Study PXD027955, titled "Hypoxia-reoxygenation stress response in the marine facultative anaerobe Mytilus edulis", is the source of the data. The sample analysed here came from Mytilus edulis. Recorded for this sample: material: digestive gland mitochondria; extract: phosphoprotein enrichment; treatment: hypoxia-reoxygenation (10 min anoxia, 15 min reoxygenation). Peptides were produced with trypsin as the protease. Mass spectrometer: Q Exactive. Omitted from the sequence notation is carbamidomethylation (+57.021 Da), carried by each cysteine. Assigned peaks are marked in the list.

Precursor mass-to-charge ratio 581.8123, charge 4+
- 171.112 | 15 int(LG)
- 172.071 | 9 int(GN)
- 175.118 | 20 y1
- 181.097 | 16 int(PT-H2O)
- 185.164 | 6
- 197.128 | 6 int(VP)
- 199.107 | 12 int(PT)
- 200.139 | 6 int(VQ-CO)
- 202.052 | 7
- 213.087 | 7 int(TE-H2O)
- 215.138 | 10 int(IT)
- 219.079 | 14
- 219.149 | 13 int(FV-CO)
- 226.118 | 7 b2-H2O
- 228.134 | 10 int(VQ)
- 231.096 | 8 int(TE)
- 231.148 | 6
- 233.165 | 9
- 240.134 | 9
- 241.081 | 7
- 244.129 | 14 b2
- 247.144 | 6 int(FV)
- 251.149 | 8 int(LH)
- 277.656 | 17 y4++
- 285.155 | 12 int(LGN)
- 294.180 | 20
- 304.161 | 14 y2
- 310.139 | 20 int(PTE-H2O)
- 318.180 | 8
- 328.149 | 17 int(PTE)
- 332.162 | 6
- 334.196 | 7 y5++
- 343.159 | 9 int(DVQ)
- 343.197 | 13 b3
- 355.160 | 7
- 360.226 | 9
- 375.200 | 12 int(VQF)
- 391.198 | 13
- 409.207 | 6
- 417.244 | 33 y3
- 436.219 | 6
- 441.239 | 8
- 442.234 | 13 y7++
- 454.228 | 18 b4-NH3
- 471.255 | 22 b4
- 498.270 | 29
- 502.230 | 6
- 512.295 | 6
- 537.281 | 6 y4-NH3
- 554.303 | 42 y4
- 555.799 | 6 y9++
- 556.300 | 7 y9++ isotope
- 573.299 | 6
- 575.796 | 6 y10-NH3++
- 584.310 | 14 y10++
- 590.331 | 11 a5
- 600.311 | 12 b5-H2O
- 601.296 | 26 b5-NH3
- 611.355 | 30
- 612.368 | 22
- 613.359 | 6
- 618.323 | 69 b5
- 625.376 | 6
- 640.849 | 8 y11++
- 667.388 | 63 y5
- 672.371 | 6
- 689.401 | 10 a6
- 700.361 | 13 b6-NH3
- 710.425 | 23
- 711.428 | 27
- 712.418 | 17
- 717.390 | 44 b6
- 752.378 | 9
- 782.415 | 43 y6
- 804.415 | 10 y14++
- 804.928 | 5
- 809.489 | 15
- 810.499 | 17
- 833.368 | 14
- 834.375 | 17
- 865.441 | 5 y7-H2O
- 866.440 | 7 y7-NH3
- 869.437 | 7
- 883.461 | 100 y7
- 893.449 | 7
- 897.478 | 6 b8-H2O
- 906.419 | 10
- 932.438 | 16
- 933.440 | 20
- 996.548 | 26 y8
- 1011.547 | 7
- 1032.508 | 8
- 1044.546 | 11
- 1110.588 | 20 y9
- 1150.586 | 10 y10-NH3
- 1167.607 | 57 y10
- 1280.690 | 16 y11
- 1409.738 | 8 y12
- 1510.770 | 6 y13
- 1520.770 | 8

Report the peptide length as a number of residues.
20 residues.

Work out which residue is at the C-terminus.
It is arginine (R).

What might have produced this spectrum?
{"KDVQFVPTELGNITDLHLER": "99%"}
Likely co-fragmented peptide: AM[Oxidation]IEKDEVVVIGFFK (3+, m/z 580.98): b2 = 219.079, y2 = 294.180, b3 = 332.162, y4 = 498.270, y5 = 611.355, y6 = 710.425, y7 = 809.489, b7 = 833.368, b8 = 932.438